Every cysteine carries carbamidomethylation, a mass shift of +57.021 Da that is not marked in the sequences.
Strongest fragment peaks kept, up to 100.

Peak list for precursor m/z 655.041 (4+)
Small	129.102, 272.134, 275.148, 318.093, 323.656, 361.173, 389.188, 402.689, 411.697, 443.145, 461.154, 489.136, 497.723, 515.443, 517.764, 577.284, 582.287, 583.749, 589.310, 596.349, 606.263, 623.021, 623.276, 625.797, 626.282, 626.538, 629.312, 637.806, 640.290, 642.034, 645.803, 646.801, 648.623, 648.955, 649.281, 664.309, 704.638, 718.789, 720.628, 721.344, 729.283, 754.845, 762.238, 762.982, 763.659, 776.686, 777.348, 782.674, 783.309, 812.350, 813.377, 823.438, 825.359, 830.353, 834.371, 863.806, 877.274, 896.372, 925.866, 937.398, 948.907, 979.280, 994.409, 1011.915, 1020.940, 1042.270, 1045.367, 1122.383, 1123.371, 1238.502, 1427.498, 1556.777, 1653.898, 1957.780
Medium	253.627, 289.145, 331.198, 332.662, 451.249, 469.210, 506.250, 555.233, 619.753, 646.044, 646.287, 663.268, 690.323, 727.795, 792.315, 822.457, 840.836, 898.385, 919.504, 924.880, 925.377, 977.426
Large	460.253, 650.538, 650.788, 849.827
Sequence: DRPHASGTDGDESEEDPPEHKPSK - 99%
Mods: none | Calculated mass: 2616.1324 Da | Share of listed intensity explained: 82% | Bond coverage: 18 of 23 | Measured neutral mass: 2616.135 Da | Order taken from the database: P3-H4, P18-E19, H20-K21, P22-K24
What each peak is: 129.102: y1-H2O+, 253.627: b4++, 272.134: b2+, 289.145: b5++, 323.656: b6-H2O++, 331.198: y3+, 332.662: b6++, 361.173: b7++, 402.689: b8-H2O++, 411.697: b8++, 451.249: y8-H2O++, 460.253: y8++, 461.154: internal-DESE, 469.210: b9++, 497.723: b10++, 506.250: b4+, 517.764: y9++, 555.233: b11++, 577.284: b5+, 582.287: y10++, 589.310: internal-PPEHK, 596.349: y5+, 619.753: b12++, 626.282: y23++++, 626.538: y23++++ isotope, 637.806: y11-H2O++, 646.801: y11++, 650.538: precursor-H2O++++, 650.788: precursor-NH3++++, 663.268: b13++, 664.309: b6+, 690.323: y12++, 704.638: y20+++, 718.789: b14-H2O++, 721.344: b7+, 727.795: b14++, 754.845: y13++, 762.982: b21+++, 782.674: y22+++, 783.309: b15-H2O++, 792.315: b15++, 812.350: y14++, 822.457: y7+, 840.836: b16-H2O++, 849.827: b16++, 898.385: y16++, 919.504: y8+, 937.398: b9+, 948.907: y17++, 977.426: y18++, 1011.915: y19-H2O++, 1020.940: y19++, 1238.502: b12+

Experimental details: Conditions of this sample: run type: standard. Fragmentation used: HCD. The sample consists of synthetic peptides.